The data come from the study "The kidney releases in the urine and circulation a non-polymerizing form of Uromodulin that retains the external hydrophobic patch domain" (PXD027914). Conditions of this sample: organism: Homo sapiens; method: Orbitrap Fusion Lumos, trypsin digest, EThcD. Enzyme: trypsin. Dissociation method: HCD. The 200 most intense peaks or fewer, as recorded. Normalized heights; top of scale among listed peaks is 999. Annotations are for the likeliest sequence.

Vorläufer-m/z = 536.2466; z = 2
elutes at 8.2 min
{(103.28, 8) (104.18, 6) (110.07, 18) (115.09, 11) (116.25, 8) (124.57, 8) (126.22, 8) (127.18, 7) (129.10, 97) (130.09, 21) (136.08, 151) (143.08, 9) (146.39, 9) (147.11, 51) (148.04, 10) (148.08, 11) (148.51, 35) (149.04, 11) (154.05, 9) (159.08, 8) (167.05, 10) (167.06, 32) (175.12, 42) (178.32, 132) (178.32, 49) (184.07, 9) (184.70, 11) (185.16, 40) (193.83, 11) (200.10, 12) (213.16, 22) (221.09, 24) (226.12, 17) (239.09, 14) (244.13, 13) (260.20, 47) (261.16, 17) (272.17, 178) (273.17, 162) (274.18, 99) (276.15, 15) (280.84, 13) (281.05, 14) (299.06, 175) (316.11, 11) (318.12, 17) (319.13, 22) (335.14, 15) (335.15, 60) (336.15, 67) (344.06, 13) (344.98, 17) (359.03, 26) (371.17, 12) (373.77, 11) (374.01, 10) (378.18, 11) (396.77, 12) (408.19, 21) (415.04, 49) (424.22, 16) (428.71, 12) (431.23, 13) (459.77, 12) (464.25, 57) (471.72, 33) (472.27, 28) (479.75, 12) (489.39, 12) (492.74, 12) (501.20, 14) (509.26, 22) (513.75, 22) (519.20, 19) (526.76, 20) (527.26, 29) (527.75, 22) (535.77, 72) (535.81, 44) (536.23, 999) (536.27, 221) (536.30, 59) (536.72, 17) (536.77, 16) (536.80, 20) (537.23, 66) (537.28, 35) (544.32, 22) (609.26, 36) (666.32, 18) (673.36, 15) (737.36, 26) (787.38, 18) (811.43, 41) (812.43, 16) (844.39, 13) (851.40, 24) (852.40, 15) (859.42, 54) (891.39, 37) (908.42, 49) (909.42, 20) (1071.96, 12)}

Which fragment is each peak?
y1 +K (147.11), y2 +N (261.16), y3 +Y (424.22), y5 +NQ (666.32), y6 +A (737.36), y7 +N (851.40), y8 +G (908.42), b2 +YG (221.09), b3 +N (335.14), y1-H2O (129.10), y1-NH3 (130.09), y2-NH3 (244.13), y8-NH3 (891.39), imm. Y (136.08), y7 M+1 (852.40), y8 M+1 (909.42)

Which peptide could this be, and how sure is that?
{"YGNANQYNK": 0.99}

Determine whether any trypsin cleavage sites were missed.
The peptide contains none.